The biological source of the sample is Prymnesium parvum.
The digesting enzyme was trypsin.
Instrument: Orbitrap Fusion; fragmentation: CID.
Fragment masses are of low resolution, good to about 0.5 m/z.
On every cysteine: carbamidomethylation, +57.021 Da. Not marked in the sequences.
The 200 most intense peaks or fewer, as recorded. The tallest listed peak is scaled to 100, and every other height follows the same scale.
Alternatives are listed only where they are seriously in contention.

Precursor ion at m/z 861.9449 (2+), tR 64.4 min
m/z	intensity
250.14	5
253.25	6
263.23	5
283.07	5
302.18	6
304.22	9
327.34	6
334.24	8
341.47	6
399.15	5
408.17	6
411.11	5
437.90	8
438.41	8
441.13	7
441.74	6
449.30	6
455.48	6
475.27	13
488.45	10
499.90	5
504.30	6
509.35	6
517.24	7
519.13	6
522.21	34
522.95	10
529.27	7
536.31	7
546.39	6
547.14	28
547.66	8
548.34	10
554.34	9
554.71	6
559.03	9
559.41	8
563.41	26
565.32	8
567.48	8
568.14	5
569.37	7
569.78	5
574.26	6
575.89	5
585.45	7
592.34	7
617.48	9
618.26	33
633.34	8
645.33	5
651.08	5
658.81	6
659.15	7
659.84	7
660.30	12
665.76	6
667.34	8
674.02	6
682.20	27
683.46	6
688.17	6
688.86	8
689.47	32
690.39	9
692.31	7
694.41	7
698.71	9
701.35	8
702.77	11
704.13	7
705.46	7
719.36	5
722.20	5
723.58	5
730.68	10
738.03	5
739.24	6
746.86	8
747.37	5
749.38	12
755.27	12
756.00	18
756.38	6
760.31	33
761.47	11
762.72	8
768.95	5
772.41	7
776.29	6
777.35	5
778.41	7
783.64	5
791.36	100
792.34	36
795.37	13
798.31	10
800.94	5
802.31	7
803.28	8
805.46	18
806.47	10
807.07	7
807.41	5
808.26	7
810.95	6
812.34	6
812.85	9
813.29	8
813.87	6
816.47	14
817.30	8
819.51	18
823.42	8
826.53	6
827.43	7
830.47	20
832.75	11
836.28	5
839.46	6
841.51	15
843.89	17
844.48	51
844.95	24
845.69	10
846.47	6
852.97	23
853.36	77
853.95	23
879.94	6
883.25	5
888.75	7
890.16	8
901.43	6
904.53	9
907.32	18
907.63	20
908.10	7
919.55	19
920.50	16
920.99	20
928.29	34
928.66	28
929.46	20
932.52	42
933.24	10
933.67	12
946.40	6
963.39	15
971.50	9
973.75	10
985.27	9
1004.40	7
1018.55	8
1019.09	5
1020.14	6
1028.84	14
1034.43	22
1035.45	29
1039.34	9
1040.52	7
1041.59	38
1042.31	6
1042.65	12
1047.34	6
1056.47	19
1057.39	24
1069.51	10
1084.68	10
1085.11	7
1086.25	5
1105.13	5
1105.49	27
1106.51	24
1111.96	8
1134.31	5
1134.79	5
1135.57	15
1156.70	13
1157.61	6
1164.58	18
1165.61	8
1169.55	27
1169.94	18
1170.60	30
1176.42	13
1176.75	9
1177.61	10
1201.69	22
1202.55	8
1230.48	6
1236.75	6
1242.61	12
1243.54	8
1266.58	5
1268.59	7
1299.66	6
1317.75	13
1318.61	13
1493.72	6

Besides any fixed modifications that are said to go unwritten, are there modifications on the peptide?
Negative.

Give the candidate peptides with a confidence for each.
1. IVQNVLQHPGDEAFR - 99%

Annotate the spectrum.
y4 at 522.21 | b5-H2O at 536.31 | b5 at 554.34 | b6 at 667.34 | y6 at 694.41 | y13^2 at 756.00 | b7-NH3 at 778.41 | y7 at 791.36 | y7 iso1 at 792.34 | b7 at 795.37 | y14^2 at 805.46 | prec-H2O^2 at 853.36 | y8 at 928.29 | b8 at 932.52 | y9 at 1056.47 | y10 at 1169.55 | b11 at 1201.69 | b11 iso1 at 1202.55 | y11 at 1268.59 | y13-NH3 at 1493.72

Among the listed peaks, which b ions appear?
b5, b6, b7, b8 and b11.

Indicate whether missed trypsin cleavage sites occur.
No missed sites.

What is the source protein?
PUB domain-containing protein (AB1Y20_005735, A0AB34J0M8), residues 31 to 45.

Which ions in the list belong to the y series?
y4, y6, y7, y8, y9, y10, y11, y13 and y14.